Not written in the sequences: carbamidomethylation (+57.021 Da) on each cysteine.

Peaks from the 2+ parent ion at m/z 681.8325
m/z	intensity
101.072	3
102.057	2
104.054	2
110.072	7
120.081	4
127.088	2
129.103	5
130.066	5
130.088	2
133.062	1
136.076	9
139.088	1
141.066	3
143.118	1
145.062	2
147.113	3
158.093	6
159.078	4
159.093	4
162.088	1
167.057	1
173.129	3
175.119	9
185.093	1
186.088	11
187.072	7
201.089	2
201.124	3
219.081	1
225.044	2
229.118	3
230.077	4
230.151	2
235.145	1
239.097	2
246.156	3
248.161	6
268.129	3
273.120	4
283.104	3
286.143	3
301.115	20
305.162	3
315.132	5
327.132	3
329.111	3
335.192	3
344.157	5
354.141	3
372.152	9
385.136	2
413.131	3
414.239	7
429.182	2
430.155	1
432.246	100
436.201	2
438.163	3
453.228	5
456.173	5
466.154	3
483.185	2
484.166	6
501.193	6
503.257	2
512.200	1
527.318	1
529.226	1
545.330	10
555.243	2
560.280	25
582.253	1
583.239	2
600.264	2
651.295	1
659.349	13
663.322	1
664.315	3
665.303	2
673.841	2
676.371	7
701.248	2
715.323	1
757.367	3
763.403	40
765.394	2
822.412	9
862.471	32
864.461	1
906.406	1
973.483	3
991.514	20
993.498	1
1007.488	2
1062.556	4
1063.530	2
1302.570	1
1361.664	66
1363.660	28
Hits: {"ADNAEVSMIPSTK": "99%"}
Modified residues: none
Monoisotopic mass: 1361.6497 Da
Error: +0.6 ppm
Intensity explained: 59%
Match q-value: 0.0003
Neutral mass: 1361.650 Da
Stretches of unproven order: A1-D2
Labelled peaks: 102.057 immonium E, 104.054 immonium M, 129.103 y1-H2O, 130.088 y1-NH3, 147.113 y1, 158.093 int. NA-CO, 159.078 a2, 185.093 int. PS, 186.088 int. NA, 187.072 b2, 201.089 int. AE, 201.124 int. EV-CO, 219.081 int. SM, 229.118 int. EV, 230.077 int. DN, 230.151 y2-H2O, 248.161 y2, 268.129 int. PST-H2O, 273.120 a3, 283.104 b3-H2O, 286.143 int. PST, 301.115 b3, 315.132 int. NAE, 335.192 y3, 344.157 a4, 354.141 b4-H2O, 372.152 b4, 414.239 y4-H2O, 430.155 int. DNAE, 432.246 y4, 483.185 b5-H2O, 484.166 b5-NH3, 501.193 b5, 527.318 y5-H2O, 545.330 y5, 582.253 b6-H2O, 583.239 b6-NH3, 600.264 b6, 659.349 y6-NH3, 676.371 y6, 763.403 y7, 862.471 y8, 991.514 y9, 1062.556 y10

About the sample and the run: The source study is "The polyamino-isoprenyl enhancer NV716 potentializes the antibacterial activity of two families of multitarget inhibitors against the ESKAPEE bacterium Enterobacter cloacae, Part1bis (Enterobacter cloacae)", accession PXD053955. Organism of origin: Enterobacter cloacae. Experimental condition: strain: ATCC 23355; material: cell lysate; extract: streptavidin enrichment of click-labelled proteins. Digestion: trypsin. Data were collected on Q Exactive Plus. The software merged each recognised isotope cluster into one peak at charge 1.